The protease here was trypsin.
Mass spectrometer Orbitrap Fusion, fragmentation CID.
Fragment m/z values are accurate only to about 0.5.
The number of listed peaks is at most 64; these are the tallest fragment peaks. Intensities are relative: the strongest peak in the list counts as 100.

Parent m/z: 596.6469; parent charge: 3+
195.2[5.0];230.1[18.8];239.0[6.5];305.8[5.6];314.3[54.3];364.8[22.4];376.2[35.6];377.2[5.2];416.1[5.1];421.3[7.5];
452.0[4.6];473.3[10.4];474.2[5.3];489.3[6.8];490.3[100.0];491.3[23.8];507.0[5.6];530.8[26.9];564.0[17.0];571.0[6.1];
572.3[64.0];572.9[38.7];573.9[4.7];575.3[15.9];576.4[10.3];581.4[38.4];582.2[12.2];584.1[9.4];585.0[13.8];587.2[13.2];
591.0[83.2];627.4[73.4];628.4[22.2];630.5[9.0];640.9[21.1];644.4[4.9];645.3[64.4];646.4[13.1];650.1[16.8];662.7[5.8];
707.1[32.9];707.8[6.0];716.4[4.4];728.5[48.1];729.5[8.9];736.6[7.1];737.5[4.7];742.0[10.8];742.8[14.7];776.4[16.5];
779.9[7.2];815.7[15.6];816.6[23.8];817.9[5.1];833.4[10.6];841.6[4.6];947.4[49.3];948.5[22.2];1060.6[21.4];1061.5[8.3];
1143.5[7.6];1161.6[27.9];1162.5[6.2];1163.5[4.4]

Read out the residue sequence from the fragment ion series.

The precursor ion at m/z 596.6469 carries charge 3+, so its neutral mass is 1786.919 Da.

Reading from the C-terminal end, the y series starts at water plus a proton (19.018):
y1 376.2: +357.2 = K(+229.16)
y2 490.3: +114.1 = N
y3 627.4: +137.1 = H
y4 728.5: +101.1 = T
y5 841.6: +113.1 = L/I
Last y ion to whole peptide (MH+): 946.3 = unidentified residues

In the b series, reading runs from the N-terminus and begins at a proton (1.007):
b1 416.1: +415.1 = W with the terminal +229.16
b3 645.3: +229.2 = maybe D + N, or Q + T; order not shown
b4 776.4: +131.1 = M
b5 833.4: +57.0 = G
b6 947.4: +114.0 = N
b7 1060.6: +113.2 = L/I
b8 1161.6: +101.0 = T
How far from the last b ion to MH+ minus water? 608.3 = unidentified residues

Putting the steps together: [TMT6plex]-W[229.2]MGNLTHNK[TMT6plex]. This is not a full sequence. L is written for L/I.

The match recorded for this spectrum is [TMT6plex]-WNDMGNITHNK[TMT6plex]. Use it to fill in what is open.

229.2 Da is ND, whose residues add up to 229.070.
The peptide's calculated mass is 1786.919 Da.

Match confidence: high, 99%
What each peak is: y3^2 = 314.3; y4^2 = 364.8; y1 = 376.2; y1 13C = 377.2; b1 = 416.1; y5^2 = 421.3; y2-NH3 = 473.3; y2 = 490.3; y2 13C = 491.3; y7^2 = 507.0; b7^2 = 530.8; y8^2 = 572.3; b8^2 = 581.4; parent-H2O^3 = 591.0; y3 = 627.4; y3 13C = 628.4; b9-H2O^2 = 640.9; b3 = 645.3; b3 13C = 646.4; b9^2 = 650.1; b10^2 = 707.1; y4 = 728.5; y4 13C = 729.5; b4 = 776.4; b5 = 833.4; y5 = 841.6; b6 = 947.4; b6 13C = 948.5; b7 = 1060.6; b7 13C = 1061.5; b8 = 1161.6; b8 13C = 1162.5